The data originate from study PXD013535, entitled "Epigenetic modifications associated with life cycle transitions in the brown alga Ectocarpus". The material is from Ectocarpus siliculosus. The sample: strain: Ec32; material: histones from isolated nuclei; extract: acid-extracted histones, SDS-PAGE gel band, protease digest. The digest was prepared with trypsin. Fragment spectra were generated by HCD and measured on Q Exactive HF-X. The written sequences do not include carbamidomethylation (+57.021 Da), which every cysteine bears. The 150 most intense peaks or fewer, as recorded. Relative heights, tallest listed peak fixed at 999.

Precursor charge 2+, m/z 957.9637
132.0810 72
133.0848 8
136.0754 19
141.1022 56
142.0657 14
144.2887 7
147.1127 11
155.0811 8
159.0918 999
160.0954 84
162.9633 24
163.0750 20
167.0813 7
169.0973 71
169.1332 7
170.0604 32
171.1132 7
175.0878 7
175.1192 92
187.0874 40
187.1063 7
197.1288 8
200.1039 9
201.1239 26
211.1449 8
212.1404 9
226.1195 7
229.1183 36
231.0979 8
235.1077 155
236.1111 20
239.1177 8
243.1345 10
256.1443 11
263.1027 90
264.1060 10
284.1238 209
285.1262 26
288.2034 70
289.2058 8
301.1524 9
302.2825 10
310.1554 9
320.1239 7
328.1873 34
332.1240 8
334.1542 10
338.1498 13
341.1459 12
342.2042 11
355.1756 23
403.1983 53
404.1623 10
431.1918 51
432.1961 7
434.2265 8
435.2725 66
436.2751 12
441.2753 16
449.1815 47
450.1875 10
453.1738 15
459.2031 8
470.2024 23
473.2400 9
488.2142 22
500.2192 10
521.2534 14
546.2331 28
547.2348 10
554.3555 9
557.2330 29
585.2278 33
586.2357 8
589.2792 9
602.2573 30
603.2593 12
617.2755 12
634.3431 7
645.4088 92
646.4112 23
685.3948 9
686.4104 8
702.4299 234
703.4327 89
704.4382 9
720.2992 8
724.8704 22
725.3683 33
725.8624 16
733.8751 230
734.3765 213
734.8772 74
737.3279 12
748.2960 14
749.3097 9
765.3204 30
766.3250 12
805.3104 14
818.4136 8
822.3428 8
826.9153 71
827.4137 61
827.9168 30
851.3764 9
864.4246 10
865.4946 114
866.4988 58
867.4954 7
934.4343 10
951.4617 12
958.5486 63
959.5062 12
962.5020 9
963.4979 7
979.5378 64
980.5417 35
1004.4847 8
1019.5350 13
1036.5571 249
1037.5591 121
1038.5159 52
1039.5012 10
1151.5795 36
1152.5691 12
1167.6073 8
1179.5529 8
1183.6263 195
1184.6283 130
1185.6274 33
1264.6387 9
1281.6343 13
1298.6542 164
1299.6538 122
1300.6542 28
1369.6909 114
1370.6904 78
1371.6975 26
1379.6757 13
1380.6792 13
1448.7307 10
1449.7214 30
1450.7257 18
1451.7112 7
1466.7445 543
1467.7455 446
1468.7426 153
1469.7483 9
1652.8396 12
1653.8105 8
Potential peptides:
1) DFWPADFGNYGPLFIR (secure, 99%)
Calculated monoisotopic mass: 1913.9101 Da | Backbone bonds with an ion: 13 of 15 | Protein match: Catalase is an enzyme, present in all aerobic cells, that decomposes hydrogen peroxide to molecular (CAT, D8LN39) | Order taken from the database: D1-F2, P12-L13
Fragment ions:
mz,ion
175.1192,y1
288.2034,y2
435.2725,y3
645.4088,y5
702.4299,y6
865.4946,y7
979.5378,y8
1036.5571,y9
1183.6263,y10
1298.6542,y11
1369.6909,y12
1466.7445,y13
733.8751,y13++
826.9153,y14++
263.1027,b2
449.1815,b3
546.2331,b4
617.2755,b5
962.5020,y8-NH3
1019.5350,y9-NH3
1281.6343,y11-NH3
1448.7307,y13-H2O
1449.7214,y13-NH3
724.8704,y13-H2O++
725.3683,y13-NH3++
235.1077,a2
589.2792,a5
141.1022,int PA-CO
155.0811,int GP
169.0973,int PA
211.1449,int PL
284.1238,int PAD
320.1239,int DFG
334.1542,int FW
355.1756,int WPA
431.1918,int PADF
470.2024,int WPAD
488.2142,int PADFG
602.2573,int PADFGN
136.0754,Y immonium
159.0918,W immonium
160.0954,W immonium 13C
236.1111,a2 13C
264.1060,b2 13C
285.1262,int PAD 13C
289.2058,y2 13C
432.1961,int PADF 13C
436.2751,y3 13C
450.1875,b3 13C
547.2348,b4 13C
603.2593,int PADFGN 13C
646.4112,y5 13C
703.4327,y6 13C
704.4382,y6 13C2
734.3765,y13++ 13C
734.8772,y13++ 13C2
827.4137,y14++ 13C
827.9168,y14++ 13C2
866.4988,y7 13C
867.4954,y7 13C2
963.4979,y8-NH3 13C
980.5417,y8 13C
1037.5591,y9 13C
1184.6283,y10 13C
1185.6274,y10 13C2
1299.6538,y11 13C
1300.6542,y11 13C2
1370.6904,y12 13C
1371.6975,y12 13C2
1450.7257,y13-NH3 13C
1467.7455,y13 13C
1468.7426,y13 13C2
1469.7483,y13 13C3